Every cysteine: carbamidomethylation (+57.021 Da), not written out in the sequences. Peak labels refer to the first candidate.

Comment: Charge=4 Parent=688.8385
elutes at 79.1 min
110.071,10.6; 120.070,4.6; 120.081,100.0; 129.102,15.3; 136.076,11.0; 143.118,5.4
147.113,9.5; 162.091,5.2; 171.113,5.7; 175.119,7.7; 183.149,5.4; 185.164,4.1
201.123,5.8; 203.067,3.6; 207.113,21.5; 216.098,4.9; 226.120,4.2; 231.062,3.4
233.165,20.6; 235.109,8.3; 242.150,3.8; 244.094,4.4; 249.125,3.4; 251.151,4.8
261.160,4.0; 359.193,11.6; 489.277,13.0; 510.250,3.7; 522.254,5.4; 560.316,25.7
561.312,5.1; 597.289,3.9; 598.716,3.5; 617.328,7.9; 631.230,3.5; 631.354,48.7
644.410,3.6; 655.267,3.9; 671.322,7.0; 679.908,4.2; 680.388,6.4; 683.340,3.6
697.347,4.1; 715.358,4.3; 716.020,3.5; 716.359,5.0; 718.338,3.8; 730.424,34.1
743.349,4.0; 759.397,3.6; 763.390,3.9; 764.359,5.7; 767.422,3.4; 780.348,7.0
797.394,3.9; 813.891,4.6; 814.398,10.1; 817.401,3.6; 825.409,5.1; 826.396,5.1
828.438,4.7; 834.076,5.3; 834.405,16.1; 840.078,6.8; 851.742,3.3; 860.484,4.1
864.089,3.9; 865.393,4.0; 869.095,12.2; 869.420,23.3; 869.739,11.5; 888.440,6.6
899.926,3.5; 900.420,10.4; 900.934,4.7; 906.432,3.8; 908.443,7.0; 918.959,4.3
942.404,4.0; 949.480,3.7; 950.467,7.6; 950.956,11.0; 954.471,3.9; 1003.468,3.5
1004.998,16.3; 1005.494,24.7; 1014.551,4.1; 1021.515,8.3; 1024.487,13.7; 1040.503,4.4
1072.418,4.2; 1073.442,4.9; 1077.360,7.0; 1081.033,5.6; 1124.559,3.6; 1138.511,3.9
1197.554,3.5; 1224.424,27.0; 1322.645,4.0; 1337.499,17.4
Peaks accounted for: immonium H 110.07, immonium F 120.08, y1-H2O 129.10, immonium Y 136.08, y1 147.11, a2 207.11, b2 235.11, y3 359.19, internal QMLH 510.25, y4 522.25, b11-H2O 2+ 671.32, y12 2+ 697.35, y18 3+ 716.02, y18 3+ isotope 716.36, y6 780.35, y20 3+ 797.39, y14 2+ 826.40, y21 3+ 840.08, y22 3+ 869.10, b22 3+ 869.42, y15 2+ 899.93, y7 908.44, b8 954.47, y17 2+ 1005.00, y17 2+ isotope 1005.49, y8 1021.52, b20 2+ 1197.55, y11 1322.65
Peptide: FSQMLHPIFEEASDVIKEEYPDK
Probability: 99%
Molecular formula: C125H186N28O40S
Calculated monoisotopic mass: 2751.3102 Da
Error: +5.3 ppm
Intensity explained: 40%
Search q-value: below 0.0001
Source protein: Endoplasmic reticulum resident protein 44 (Erp44, Q9D1Q6)
Species: Mus musculus
Likely co-fragmented peptide: DDDSNFHMDFIVAASNLR/3 at m/z 689.65, with y1 175.12, b2 231.06, y4 489.28, y5 560.32, y6 631.35, y7 730.42, b9 1077.36, b10 1224.42

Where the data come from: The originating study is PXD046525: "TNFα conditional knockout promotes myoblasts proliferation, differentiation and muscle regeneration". The material is from Mus musculus. Experimental condition: material: primary myoblasts; genotype: floxed control (Tnf flox); time: 2 days differentiation; extract: cytoplasmic protein fraction. Enzymatic digestion was performed using trypsin. Run on Orbitrap Exploris 480, fragmented with HCD.